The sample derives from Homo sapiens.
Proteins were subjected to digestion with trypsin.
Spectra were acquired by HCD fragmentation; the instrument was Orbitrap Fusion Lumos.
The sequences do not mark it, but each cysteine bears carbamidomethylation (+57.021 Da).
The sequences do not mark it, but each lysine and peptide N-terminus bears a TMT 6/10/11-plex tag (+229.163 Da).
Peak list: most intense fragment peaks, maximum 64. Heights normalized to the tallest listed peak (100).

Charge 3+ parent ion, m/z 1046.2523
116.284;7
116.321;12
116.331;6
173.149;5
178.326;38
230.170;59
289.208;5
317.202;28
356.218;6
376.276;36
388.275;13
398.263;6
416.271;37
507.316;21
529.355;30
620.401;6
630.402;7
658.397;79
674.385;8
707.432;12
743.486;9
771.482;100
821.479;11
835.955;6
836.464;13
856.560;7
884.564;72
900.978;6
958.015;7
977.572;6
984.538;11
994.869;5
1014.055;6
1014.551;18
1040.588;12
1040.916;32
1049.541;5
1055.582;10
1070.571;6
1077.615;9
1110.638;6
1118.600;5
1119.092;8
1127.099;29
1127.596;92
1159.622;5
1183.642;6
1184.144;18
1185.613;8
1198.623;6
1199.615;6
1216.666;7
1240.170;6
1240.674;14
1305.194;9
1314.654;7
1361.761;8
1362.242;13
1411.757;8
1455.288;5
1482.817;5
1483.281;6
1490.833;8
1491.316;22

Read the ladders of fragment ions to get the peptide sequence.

Given a precursor m/z of 1046.2523 and a charge of 3+, the neutral mass equals 3135.735 Da.

y ions read from the C-terminal end; the starting point is water plus a proton (19.018):
y1 376.276: +357.258 = K(+229.16)
y2 507.316: +131.040 = M
y3 620.401: +113.085 = L/I
y4 707.432: +87.031 = S
y5 821.479: +114.047 = N
y6 984.538: +163.059 = Y
y7 1055.582: +71.044 = A
MH+ exceeds the last y ion by 2081.16, corresponding to a stretch of undetermined residues

b ladder (N-terminus first), start = proton (1.007):
b1 317.202: +316.195 = S with the terminal +229.16
b2 416.271: +99.069 = V
b3 529.355: +113.084 = L/I
b4 658.397: +129.042 = E
b5 771.482: +113.085 = L/I
b6 884.564: +113.082 = L/I

Joining the ladders at b 884.564 and y 1055.582: 1197.60 = a stretch of undetermined residues

Sequence with mass gaps: SVLELL[gap 1197.60]AYNSLMK. L is written for L/I.

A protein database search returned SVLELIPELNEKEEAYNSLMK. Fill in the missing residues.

The gap of 1197.60 is PELNEK(tmt)EE, calculated 1197.608.
Peptide mass: 3135.735 Da (calculated).

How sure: near certain, 99%
Marked peaks:
- tag ion, 230.170
- a(1), 289.208
- b(1), 317.202
- internal LEL, 356.218
- y(1), 376.276
- a(2), 388.275
- b(2)-H2O, 398.263
- b(2), 416.271
- y(2), 507.316
- b(3), 529.355
- y(3), 620.401
- a(4), 630.402
- b(4), 658.397
- y(4), 707.432
- a(5), 743.486
- b(5), 771.482
- y(5), 821.479
- b(6), 884.564
- y(6), 984.538
- y(13)++, 1014.055
- y(7), 1055.582
- y(15)++, 1127.099
- y(16)++, 1183.642
- y(17)++, 1240.170
- y(17)++ 13C, 1240.674